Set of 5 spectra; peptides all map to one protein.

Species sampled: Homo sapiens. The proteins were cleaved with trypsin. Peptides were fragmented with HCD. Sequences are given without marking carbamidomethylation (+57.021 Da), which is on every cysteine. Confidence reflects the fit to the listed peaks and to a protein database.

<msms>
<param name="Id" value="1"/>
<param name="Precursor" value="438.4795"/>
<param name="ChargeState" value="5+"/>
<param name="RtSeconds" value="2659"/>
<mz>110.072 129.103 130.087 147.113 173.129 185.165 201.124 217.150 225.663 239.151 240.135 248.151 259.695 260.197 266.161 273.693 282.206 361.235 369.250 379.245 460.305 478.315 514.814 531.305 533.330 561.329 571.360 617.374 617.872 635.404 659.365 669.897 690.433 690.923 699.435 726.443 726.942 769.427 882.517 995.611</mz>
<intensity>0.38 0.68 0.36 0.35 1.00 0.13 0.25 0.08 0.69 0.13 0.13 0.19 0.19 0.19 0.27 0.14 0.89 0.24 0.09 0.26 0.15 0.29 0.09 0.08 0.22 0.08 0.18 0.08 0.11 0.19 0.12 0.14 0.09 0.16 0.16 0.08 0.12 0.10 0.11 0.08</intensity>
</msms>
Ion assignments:
147.113: y1
260.197: y2
514.814: y8^2
571.360: y9^2
635.404: y10^2
699.435: y11^2
533.330: y13^3
266.161: b2
379.245: b3
478.315: b4
129.103: y1-H2O
130.087: y1-NH3
882.517: y7-H2O
690.433: y11-H2O^2
690.923: y11-NH3^2
248.151: b2-H2O
361.235: b3-H2O
460.305: b4-H2O
173.129: int(IS-CO)
201.124: int(IS)
110.072: imm H
Sequence: HKIVISIQKLKERQNLLK
Match confidence: very high

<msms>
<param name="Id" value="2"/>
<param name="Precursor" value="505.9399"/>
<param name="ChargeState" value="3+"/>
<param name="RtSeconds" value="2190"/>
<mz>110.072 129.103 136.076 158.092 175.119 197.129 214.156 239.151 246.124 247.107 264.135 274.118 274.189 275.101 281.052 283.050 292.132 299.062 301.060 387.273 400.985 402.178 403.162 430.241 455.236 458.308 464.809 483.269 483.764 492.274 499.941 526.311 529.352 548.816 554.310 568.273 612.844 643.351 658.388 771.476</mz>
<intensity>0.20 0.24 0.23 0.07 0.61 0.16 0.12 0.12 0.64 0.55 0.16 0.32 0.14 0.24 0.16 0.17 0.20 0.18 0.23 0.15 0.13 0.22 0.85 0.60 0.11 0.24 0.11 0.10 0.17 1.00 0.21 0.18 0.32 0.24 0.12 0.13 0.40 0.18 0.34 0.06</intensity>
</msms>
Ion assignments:
175.119: y1
430.241: y4
643.351: y6
492.274: y9^2
548.816: y10^2
612.844: y11^2
292.132: b2
158.092: y1-NH3
483.269: y9-H2O^2
483.764: y9-NH3^2
274.118: b2-H2O
275.101: b2-NH3
402.178: b3-H2O
403.162: b3-NH3
264.135: a2
499.941: prec-H2O^3
197.129: int(VP)
455.236: int(PSRN)
136.076: imm Y
Sequence: QYQIPSRNVPSAR
Match confidence: very high

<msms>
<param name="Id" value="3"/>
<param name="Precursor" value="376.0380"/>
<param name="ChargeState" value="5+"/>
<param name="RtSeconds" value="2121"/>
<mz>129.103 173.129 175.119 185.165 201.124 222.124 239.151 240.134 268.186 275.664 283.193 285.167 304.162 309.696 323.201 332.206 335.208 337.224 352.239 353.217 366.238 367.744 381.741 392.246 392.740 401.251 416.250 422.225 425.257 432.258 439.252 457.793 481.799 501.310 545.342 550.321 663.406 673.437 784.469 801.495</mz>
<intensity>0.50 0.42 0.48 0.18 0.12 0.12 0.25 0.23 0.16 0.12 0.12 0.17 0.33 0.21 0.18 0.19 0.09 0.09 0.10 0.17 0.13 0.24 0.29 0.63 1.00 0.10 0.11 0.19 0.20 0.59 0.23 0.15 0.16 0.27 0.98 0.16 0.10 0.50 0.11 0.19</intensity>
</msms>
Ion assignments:
175.119: y1
304.162: y2
432.258: y3
545.342: y4
673.437: y5
337.224: y5^2
801.495: y6
401.251: y6^2
457.793: y7^2
501.310: y8^2
285.167: b3
422.225: b4
550.321: b5
275.664: b5^2
663.406: b6
332.206: b6^2
381.741: b7^2
481.799: b9^2
784.469: y6-NH3
392.246: y6-H2O^2
392.740: y6-NH3^2
323.201: b6-H2O^2
173.129: int(IS-CO)
201.124: int(IS)
Sequence: GARHKIVISIQKLKER
Match confidence: very high

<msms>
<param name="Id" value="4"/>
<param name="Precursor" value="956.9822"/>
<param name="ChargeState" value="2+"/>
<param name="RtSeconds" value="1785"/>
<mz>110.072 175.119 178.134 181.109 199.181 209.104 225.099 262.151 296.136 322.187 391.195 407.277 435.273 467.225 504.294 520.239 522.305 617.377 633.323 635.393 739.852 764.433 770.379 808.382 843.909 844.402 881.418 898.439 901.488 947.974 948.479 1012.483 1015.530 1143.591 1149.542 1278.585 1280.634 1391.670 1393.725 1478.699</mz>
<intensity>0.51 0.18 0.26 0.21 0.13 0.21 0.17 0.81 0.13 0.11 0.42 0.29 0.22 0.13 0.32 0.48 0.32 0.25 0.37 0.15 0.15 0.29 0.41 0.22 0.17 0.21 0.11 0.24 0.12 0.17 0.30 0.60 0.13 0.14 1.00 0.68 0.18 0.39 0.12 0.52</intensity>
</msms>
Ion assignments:
175.119: y1
262.151: y2
391.195: y3
520.239: y4
633.323: y5
770.379: y6
898.439: y7
1012.483: y8
1149.542: y9
1278.585: y10
1391.670: y11
1478.699: y12
739.852: y12^2
808.382: y13^2
843.909: y14^2
435.273: b4
522.305: b5
635.393: b6
764.433: b7
901.488: b8
1015.530: b9
1143.591: b10
1393.725: b12
881.418: y7-NH3
504.294: b5-H2O
617.377: b6-H2O
199.181: a2
407.277: a4
947.974: prec-H2O^2
948.479: prec-NH3^2
181.109: int(AH-CO)
209.104: int(AH)
225.099: int(HS)
296.136: int(AHS)
322.187: int(LAH)
467.225: int(HSIE)
110.072: imm H
Sequence: ILAHSIEHNQHIEESR
Match confidence: very high

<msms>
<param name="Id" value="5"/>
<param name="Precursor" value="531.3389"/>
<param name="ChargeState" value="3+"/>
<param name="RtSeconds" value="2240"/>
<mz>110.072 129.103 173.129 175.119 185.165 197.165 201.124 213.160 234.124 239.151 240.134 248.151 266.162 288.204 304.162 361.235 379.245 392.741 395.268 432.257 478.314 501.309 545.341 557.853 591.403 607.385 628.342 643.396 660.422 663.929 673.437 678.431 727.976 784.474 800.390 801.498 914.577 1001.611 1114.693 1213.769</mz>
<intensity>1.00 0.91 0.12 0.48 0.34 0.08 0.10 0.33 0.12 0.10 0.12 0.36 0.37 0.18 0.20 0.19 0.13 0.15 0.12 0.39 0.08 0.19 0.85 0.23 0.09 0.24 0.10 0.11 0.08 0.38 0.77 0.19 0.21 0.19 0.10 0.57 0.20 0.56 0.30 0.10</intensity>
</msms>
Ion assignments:
175.119: y1
304.162: y2
432.257: y3
545.341: y4
673.437: y5
801.498: y6
914.577: y7
1001.611: y8
501.309: y8^2
1114.693: y9
557.853: y9^2
1213.769: y10
607.385: y10^2
663.929: y11^2
727.976: y12^2
266.162: b2
379.245: b3
478.314: b4
591.403: b5
678.431: b6
784.474: y6-NH3
392.741: y6-NH3^2
248.151: b2-H2O
361.235: b3-H2O
660.422: b6-H2O
173.129: int(IS-CO)
185.165: int(IV-CO)
201.124: int(IS)
213.160: int(IV)
110.072: imm H
Sequence: HKIVISIQKLKER
Match confidence: very high

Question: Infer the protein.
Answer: Protein Smaug homolog 1 (SAMD4A, Q9UPU9).

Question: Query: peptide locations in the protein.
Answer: ILAHSIEHNQHIEESR (108-123), GARHKIVISIQKLKER (368-383), HKIVISIQKLKER (371-383), HKIVISIQKLKERQNLLK (371-388), QYQIPSRNVPSAR (598-610).

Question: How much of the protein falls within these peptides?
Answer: 50 of 718 residues (7%).